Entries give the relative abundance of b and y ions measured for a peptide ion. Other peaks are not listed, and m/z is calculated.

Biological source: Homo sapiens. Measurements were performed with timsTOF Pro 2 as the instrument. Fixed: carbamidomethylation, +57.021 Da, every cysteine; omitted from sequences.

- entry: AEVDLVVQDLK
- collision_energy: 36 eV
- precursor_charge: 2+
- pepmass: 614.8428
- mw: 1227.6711
Product m/z,rel. int. (%),annotation
201.087,91.4,b2
260.197,77.9,y2
300.155,100.0,b3
375.224,56.7,y3
415.182,86.5,b4
503.282,29.8,y4
528.266,10.6,b5
602.351,72.1,y5
627.335,47.1,b6
701.419,26.0,y6
814.503,21.2,y7
929.530,45.2,y8
1028.599,72.1,y9